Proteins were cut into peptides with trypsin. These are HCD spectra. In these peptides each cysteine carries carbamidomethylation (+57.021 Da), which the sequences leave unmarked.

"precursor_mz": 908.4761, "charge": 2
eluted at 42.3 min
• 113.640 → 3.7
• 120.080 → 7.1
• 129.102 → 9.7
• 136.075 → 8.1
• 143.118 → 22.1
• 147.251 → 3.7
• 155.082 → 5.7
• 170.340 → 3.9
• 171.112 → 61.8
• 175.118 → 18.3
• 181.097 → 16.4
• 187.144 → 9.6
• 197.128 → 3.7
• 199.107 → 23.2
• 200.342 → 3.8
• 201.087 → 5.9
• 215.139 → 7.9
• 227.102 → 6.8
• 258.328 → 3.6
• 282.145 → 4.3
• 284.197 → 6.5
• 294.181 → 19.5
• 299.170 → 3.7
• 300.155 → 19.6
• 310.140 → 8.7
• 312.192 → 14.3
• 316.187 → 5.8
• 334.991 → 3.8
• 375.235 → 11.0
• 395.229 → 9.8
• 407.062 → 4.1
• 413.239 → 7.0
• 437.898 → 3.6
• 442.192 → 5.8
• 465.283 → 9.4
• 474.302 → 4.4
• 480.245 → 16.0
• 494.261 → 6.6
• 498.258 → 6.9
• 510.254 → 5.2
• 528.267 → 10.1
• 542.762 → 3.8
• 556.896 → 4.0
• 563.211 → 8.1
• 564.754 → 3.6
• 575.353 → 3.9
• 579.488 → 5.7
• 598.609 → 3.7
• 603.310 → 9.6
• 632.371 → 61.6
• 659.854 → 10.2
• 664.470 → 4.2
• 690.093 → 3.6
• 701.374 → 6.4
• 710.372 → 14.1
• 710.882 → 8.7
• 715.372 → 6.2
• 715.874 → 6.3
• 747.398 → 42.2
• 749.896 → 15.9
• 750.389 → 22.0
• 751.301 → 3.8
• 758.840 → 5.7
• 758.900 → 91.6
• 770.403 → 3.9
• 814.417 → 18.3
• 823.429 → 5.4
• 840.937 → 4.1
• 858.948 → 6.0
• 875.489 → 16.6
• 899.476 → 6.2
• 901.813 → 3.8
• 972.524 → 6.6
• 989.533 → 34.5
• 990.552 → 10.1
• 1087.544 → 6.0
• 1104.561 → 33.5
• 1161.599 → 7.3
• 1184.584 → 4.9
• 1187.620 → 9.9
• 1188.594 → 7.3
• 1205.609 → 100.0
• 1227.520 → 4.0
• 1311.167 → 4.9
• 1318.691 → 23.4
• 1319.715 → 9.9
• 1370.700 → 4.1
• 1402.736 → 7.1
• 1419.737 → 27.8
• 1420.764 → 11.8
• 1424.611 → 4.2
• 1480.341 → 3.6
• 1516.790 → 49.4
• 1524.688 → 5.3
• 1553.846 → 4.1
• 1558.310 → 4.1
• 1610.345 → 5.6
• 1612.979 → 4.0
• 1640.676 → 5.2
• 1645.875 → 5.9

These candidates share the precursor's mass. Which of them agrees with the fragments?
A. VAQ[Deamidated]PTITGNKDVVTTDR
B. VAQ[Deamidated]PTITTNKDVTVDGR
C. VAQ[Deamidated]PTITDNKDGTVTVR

Option C. The b and y ion matches total 15 for A, 16 for B and 23 for C.

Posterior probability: 0.99
Interpreted peaks: 143.118 a2; 171.112 b2; 175.118 y1; 181.097 int PT-H2O; 187.144 int TI-CO; 197.128 int TI-H2O; 199.107 int PT; 201.087 int AQ[Deamidated]; 215.139 int TI; 227.102 int Q[Deamidated]P; 282.145 b3-H2O; 294.181 int PTI-H2O; 300.155 b3; 312.192 int PTI; 316.187 int TIT; 375.235 y3; 413.239 int PTIT; 474.302 y4; 480.245 b5-H2O; 498.258 b5; 528.267 int PTITD; 575.353 y5; 603.310 y11(2+); 632.371 y6; 659.854 y12(2+); 701.374 y13-H2O(2+); 710.372 y13(2+); 747.398 y7; 749.896 y14-H2O(2+); 750.389 y14-NH3(2+); 758.900 y14(2+); 814.417 y15-H2O(2+); 823.429 y15(2+); 858.948 y16(2+); 875.489 y8; 899.476 precursor-H2O(2+); 989.533 y9; 1087.544 y10-NH3; 1104.561 y10; 1184.584 b11; 1188.594 y11-NH3; 1205.609 y11; 1318.691 y12; 1419.737 y13; 1516.790 y14